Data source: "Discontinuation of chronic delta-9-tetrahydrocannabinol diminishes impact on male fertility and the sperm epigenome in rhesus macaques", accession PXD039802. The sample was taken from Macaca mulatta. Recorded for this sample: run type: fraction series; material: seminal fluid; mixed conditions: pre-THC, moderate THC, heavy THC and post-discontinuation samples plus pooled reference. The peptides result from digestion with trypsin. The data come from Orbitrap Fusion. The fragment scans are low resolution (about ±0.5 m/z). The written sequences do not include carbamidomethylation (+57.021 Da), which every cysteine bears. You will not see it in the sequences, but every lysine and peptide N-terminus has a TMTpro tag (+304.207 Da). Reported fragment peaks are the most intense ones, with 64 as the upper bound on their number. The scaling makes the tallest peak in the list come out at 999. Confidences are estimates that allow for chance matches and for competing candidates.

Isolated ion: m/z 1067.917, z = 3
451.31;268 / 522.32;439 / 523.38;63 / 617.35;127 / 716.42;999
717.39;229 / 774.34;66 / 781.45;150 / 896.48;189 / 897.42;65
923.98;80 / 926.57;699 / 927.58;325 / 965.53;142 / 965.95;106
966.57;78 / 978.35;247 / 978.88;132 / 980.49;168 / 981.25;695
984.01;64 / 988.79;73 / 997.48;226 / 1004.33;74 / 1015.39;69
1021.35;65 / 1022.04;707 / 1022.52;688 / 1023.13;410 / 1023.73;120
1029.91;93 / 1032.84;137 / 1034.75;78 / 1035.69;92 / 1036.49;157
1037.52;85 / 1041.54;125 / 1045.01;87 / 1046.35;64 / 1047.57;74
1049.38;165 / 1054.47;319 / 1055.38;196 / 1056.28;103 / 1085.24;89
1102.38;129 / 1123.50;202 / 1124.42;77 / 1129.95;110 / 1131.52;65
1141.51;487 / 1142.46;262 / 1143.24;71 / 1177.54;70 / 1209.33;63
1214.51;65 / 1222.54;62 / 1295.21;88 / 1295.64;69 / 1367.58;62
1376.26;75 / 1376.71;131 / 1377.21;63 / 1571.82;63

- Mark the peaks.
  y1: 451.31
y2: 522.32
y2 13C: 523.38
b3: 617.35
b4: 716.42
b4 13C: 717.39
y4: 781.45
y5: 896.48
y5 13C: 897.42
b14++: 923.98
b6: 926.57
b6 13C: 927.58
b15-H2O++: 965.53
y6-NH3: 980.49
y6: 997.48
b16-H2O++: 1022.04
y7-H2O: 1036.49
y16++: 1041.54
y7: 1054.47
y7 13C: 1055.38
y8-H2O: 1123.50
y8-H2O 13C: 1124.42
y8: 1141.51
y8 13C: 1142.46
b23++: 1376.71

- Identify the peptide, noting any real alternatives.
  AQLVPLPPSTYVEFTISGTDCVAK
Match confidence: 99%

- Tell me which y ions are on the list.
  y1, y2, y4, y5, y6, y7, y8 and y16.